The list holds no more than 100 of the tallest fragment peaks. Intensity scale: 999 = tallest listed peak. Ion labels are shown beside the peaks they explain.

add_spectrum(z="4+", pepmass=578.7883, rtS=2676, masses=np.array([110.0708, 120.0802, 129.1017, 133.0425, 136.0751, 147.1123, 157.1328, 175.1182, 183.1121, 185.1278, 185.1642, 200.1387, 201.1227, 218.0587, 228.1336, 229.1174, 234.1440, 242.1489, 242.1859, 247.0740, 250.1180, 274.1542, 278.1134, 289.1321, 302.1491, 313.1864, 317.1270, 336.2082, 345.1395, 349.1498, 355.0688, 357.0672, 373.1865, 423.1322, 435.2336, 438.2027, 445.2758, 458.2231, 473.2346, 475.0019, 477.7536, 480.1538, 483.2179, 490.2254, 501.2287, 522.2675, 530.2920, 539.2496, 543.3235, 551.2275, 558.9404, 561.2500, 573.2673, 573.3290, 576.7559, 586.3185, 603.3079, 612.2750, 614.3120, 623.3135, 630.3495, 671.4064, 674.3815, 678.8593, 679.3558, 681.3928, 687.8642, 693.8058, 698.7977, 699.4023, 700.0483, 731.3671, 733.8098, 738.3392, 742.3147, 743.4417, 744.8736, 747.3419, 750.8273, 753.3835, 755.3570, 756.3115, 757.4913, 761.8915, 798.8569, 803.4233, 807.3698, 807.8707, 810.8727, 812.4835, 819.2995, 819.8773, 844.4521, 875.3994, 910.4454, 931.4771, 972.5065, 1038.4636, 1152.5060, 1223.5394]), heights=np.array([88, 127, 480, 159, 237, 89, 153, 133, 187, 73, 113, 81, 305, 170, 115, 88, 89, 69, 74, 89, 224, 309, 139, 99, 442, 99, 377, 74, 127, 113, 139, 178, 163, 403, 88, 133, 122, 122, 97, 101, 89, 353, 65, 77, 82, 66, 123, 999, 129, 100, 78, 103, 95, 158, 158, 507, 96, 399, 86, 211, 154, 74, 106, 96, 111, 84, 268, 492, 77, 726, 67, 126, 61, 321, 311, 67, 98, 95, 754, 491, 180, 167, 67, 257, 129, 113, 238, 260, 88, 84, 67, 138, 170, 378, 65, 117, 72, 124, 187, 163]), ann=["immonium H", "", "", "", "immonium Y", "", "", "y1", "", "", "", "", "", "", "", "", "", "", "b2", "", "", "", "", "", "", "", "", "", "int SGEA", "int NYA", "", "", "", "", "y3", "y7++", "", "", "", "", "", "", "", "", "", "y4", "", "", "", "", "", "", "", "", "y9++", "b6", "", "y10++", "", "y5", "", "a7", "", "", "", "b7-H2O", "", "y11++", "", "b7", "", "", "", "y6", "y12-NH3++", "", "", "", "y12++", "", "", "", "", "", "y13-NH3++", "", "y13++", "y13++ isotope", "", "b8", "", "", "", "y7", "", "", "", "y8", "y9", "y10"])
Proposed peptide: IKSGEAIINYANYHDTSPYR
Estimated probability: 99%
Mods: none | Monoisotopic mass: 2311.1233 Da | Error: +0.3 ppm | Intensity explained: 37% | Backbone bonds with an ion: 14 of 19 | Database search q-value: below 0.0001 | From protein: Adhesion G protein-coupled receptor L2 (ADGRL2, O95490) | Residues: 238-257 | Precursor neutral mass: 2311.124 Da | Stretches of unproven order: I1-K2, S3-A6, P18-Y19

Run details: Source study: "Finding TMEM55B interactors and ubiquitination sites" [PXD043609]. The sample comes from Homo sapiens. Experimental condition: strain: U2OS; material: cells; genotype: overexpression of TMEM55B-GFP; extract: GFP immunoprecipitation, gel bands. Protein digestion was performed with trypsin. Recorded with HCD fragmentation (instrument: Orbitrap Fusion Lumos).